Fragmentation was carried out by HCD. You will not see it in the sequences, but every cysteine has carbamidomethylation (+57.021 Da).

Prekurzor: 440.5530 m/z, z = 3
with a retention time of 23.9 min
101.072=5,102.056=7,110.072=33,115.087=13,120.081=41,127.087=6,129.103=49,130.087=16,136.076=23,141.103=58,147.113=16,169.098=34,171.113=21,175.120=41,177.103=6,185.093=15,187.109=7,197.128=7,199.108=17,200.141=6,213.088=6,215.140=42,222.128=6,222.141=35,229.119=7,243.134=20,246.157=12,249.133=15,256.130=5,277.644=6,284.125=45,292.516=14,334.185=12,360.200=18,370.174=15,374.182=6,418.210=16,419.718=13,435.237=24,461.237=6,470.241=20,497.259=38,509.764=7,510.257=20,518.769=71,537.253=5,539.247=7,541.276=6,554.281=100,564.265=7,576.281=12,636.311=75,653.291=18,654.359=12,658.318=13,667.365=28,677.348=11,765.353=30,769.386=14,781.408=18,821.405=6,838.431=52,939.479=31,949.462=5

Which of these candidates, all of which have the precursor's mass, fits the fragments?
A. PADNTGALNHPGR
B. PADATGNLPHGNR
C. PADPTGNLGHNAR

Answer: C, PADPTGNLGHNAR. Matched fragment ions of the b and y series: 5 for A, 5 for B and 20 for C.

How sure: confident
Explained peaks: H immonium (110.072); a2 (141.103); b2 (169.098); int LG (171.113); y1 (175.120); int DP-CO (185.093); int PT (199.108); int DP (213.088); y2 (246.157); y4^2 (249.133); a3 (256.130); y5^2 (277.644); b3 (284.125); y6^2 (334.185); y3 (360.200); int PTGN (370.174); y8^2 (419.718); y9-H2O^2 (461.237); y9^2 (470.241); y4 (497.259); y10-H2O^2 (509.764); y10-NH3^2 (510.257); y10^2 (518.769); y5-NH3 (537.253); b6 (539.247); y5 (554.281); b12-H2O^2 (564.265); y11^2 (576.281); b7 (653.291); y6 (667.365); y7 (781.408); y8-NH3 (821.405); y8 (838.431); y9 (939.479)